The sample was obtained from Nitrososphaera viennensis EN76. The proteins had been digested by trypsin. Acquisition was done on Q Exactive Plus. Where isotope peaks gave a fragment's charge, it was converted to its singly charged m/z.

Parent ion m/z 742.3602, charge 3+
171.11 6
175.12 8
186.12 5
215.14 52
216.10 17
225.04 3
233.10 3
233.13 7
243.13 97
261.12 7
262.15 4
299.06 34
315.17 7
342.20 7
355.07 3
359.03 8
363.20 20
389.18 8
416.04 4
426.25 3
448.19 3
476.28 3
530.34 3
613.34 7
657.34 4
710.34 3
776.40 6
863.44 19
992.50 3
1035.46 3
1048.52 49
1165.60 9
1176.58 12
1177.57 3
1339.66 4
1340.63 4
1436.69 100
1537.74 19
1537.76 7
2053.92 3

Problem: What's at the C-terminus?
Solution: Arginine, R.

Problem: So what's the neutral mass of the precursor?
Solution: It is 2224.059 Da, since (m/z − 1.00728) × 3 gives that value.

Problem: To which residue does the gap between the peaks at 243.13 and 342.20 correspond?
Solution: The gap is 99.07, which matches valine (V), residue mass 99.07.

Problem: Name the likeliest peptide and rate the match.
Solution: LEVNTMTPYQGQSYHITSR
Conf.: 99%
Competing matches: none found

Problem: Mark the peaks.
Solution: 1436.69: y12, 243.13: b2, 215.14: a2, 1048.52: y9, 363.20: y3, 1537.74: y13, 863.44: y7, 216.10: internal-NT, 1176.58: y10, 175.12: y1, 389.18: internal-PYQ, 261.12: internal-PY, 315.17: internal-VNT, 342.20: b3, 233.13: internal-PY-CO, 613.34: y5, 776.40: y6, 262.15: y2, 1339.66: y11, 710.34: y12-NH3^2, 448.19: internal-NTMT, 1177.57: b10, 233.10: internal-TM, 476.28: y4